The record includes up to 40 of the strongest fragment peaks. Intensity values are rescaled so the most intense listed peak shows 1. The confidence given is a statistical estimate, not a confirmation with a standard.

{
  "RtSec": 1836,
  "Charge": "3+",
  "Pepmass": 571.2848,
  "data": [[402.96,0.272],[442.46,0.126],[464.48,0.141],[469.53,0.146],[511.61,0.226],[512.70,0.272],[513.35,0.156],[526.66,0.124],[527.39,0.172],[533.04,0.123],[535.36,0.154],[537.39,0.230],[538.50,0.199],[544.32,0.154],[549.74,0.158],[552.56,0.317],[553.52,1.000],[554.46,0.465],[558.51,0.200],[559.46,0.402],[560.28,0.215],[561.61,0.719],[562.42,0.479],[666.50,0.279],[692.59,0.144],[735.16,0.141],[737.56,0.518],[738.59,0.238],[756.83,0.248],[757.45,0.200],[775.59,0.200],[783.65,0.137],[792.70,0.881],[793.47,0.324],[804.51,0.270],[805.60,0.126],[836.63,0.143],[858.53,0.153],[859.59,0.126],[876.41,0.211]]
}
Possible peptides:
- KAEDDSETVAEYVKK, 99%
Elemental formula: C73H118N18O29 | Error: +0.8 ppm | Intensity explained: 31% | Bond coverage: 8 of 14 | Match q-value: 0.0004 | From protein: Oligopeptide transport system permease protein (SAMN02745229_00302, A0A1M5QH15) | Taxon: Butyrivibrio fibrisolvens | Order not fixed by the main ion series: A2-E3, S6-E7, Y12-K15
Matched peaks: y4 537.39; y5 +E 666.50; y6 +A 737.56; y7 +V 836.63; y8²⁺ +T 469.53; y12²⁺ 692.59; y14²⁺ +AE 792.70; b5 559.46; b8 +SET 876.41; b14²⁺ or y14-H2O²⁺ 783.65; y6 iso1 738.59

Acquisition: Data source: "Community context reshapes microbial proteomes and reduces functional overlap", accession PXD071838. Pellets sonicated, supernatant proteins enriched with StrataClean beads; SDS-PAGE lanes cut and in-gel digested (pairwise pellets: S-Trap plus basic pH RP fractionation). C18 nanoLC 100 min gradient, CID on LTQ Orbitrap, Orbitrap Velos Pro or Orbitrap Elite. Proteins were proteolysed with trypsin. Dissociation method: CID. Fragment masses are of low resolution, good to about 0.5 m/z.